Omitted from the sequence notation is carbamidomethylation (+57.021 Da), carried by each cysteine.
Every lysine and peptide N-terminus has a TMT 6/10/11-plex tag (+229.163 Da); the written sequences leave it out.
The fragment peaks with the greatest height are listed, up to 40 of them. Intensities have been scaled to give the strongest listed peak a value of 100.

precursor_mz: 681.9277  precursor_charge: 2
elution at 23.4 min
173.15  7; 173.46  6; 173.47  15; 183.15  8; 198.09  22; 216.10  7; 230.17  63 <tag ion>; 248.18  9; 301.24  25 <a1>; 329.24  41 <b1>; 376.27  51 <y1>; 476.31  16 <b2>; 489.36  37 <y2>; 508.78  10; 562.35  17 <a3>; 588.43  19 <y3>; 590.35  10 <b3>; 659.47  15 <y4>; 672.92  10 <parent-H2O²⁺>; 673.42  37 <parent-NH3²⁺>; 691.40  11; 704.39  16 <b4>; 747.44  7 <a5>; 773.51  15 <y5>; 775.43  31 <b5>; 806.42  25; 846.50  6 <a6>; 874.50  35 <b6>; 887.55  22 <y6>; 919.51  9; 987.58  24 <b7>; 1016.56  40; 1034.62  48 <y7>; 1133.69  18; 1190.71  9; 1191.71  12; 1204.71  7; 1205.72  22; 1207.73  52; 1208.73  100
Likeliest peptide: VFNNAVLK, probability 0.99
Monoisotopic mass: 1361.8437 Da; Share of listed intensity explained: 58%; Bond coverage: 7 of 7; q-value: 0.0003; From protein: NAD-specific glutamate dehydrogenase (CTHT_0027020, G0S6V6); Location: 542-549; Taxon: Chaetomium thermophilum; Measured neutral mass: 1361.841 Da; Order not fixed by the main ion series: none

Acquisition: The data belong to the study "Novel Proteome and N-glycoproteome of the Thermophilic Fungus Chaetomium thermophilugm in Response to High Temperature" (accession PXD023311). In terms of species, the sample is from Thermochaetoides thermophila. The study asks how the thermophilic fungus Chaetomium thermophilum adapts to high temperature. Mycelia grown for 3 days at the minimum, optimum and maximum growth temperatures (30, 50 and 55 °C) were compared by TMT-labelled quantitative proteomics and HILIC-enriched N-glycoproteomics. Sample conditions: strain: CGMCC 3.17990; material: mycelium; medium: CCM medium; time: 3 days growth; temperature: 30, 50 and 55 °C mixed in one TMT set; fraction: 8. The peptides result from digestion with trypsin. Recorded with HCD fragmentation (instrument: Q Exactive Plus).